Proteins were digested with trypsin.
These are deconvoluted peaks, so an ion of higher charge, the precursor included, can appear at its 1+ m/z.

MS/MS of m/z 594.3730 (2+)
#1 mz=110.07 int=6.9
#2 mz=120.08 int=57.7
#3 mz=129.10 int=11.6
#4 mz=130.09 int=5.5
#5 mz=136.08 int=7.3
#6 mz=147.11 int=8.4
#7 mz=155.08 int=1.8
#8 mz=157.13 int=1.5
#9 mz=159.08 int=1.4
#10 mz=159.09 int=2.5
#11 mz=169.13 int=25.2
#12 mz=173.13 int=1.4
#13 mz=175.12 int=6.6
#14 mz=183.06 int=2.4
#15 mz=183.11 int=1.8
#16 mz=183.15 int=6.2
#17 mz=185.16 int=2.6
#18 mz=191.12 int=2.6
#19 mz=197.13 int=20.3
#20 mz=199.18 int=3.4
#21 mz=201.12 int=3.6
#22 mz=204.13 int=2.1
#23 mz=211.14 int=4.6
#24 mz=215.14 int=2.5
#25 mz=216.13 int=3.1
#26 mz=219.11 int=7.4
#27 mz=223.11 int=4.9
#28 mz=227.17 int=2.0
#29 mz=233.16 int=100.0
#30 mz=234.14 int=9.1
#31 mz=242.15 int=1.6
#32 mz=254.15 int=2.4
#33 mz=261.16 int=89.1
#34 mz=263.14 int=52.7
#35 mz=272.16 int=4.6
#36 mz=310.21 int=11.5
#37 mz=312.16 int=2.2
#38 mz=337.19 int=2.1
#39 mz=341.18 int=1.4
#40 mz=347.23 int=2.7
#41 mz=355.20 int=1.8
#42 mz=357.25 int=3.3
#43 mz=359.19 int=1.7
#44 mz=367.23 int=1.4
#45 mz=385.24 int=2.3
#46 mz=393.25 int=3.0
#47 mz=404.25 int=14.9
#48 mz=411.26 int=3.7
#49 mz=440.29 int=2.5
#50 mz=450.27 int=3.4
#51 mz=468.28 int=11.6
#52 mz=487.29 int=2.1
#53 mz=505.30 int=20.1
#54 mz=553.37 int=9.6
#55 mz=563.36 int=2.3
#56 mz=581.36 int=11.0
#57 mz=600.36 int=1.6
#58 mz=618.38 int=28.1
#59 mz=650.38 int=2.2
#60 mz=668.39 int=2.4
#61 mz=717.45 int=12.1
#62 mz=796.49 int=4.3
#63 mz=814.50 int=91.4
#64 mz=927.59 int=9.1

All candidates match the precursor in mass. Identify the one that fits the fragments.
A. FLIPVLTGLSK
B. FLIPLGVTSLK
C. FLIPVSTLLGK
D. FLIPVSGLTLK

A, sequence FLIPVLTGLSK. Ion types: b and y; matched: 10 for A, 6 for B, 7 for C and 6 for D.

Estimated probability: 99%
Explained peaks: 147.11 y1 | 234.14 y2 | 347.23 y3 | 404.25 y4 | 505.30 y5 | 618.38 y6 | 717.45 y7 | 814.50 y8 | 927.59 y9 | 261.16 b2 | 129.10 y1-H2O | 130.09 y1-NH3 | 216.13 y2-H2O | 487.29 y5-H2O | 600.36 y6-H2O | 796.49 y8-H2O | 233.16 a2 | 159.08 int TG | 169.13 int PV-CO | 173.13 int LS-CO | 183.11 int LS-H2O | 183.15 int IP-CO | 197.13 int PV | 199.18 int LI-CO | 201.12 int LS | 211.14 int IP | 215.14 int LT | 227.17 int LI | 254.15 int LTG-H2O | 272.16 int LTG | 310.21 int IPV | 359.19 int TGLS | 385.24 int LTGL | 411.26 int PVLT | 468.28 int PVLTG | 581.36 int PVLTGL | 120.08 imm F